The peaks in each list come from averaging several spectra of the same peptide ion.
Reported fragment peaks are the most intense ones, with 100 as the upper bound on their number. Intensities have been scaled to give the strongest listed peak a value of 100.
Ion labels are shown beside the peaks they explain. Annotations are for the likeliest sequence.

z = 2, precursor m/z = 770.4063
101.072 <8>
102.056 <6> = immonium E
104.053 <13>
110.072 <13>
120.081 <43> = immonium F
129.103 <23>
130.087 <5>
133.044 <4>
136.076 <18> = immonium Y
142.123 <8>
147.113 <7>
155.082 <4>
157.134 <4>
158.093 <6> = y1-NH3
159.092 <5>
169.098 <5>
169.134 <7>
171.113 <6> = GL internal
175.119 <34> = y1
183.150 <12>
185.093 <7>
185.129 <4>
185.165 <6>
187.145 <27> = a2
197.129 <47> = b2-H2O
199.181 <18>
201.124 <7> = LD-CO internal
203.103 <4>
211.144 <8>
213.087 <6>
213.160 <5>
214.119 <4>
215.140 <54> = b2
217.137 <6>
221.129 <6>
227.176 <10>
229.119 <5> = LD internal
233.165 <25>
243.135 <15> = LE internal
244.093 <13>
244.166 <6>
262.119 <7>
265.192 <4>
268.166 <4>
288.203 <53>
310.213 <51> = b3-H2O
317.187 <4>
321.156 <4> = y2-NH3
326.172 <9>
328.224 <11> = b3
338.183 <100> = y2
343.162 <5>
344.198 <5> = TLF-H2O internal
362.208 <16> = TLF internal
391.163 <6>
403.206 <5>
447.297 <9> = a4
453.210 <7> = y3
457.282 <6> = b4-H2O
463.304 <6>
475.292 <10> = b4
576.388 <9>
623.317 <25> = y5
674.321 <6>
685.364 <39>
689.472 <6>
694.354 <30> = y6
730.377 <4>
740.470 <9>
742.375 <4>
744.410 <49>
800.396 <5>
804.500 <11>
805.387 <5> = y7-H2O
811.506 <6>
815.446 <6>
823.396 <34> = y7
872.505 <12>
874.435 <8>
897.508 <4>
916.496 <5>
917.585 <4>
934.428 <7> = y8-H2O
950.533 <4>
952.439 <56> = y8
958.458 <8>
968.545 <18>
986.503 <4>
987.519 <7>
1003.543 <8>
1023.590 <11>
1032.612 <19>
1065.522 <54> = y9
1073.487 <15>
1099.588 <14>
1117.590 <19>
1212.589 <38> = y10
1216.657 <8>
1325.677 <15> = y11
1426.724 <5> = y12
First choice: ITLFLEEAGLDYR
Conf.: 99%
Chemical formula: C71H110N16O22 | Monoisotopic mass: 1538.7981 Da | Cleavages seen: 11 of 12

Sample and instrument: The material is from Escherichia coli. The fragmentation method was HCD.